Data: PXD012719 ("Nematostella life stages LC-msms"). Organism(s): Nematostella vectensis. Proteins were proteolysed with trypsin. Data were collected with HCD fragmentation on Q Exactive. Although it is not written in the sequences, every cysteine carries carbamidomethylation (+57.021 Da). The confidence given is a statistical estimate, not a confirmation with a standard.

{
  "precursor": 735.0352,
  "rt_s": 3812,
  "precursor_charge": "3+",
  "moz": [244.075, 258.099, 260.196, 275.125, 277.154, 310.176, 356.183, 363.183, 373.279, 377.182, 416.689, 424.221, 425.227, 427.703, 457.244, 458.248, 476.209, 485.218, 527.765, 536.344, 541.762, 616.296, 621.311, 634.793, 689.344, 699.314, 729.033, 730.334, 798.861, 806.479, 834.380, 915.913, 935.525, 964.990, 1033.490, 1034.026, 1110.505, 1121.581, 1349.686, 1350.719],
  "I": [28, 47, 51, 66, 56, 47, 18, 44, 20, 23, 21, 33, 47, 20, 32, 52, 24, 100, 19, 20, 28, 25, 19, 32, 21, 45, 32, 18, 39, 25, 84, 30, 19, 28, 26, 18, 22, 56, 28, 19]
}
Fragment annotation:
m/z 260.196: y2+
m/z 373.279: y3+
m/z 536.344: y4+
m/z 806.479: y7+
m/z 935.525: y8+
m/z 1121.581: y10+
m/z 1349.686: y12+
m/z 964.990: y17++
m/z 689.344: y18+++
m/z 275.125: b2+
m/z 616.296: b5+
m/z 377.182: b6++
m/z 427.703: b7++
m/z 485.218: b8++
m/z 541.762: b9++
m/z 634.793: b11++
m/z 699.314: b12++
m/z 798.861: b14++
m/z 834.380: b15++
m/z 915.913: b16++
m/z 356.183: b3-H2O+
m/z 476.209: b8-H2O++
m/z 729.033: precursor-H2O+++
m/z 277.154: int(YI)
Suggested sequence: HHVQNHTDLGEEAQAYILK
Certainty: very strong
Modifications: none | Precursor error: +0.9 ppm | Share of listed intensity explained: 64% | Backbone bonds with an ion: 13 of 18 | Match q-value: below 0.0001 | From protein: GTP:AMP phosphotransferase, mitochondrial (NEMVEDRAFT_v1g184404, A7S170) | Residues: 32-50 | Organism: Nematostella vectensis | Neutral mass: 2202.084 Da | Order not shown by the fragments: V3-N5, G10-E11, A13-Q14, L18-K19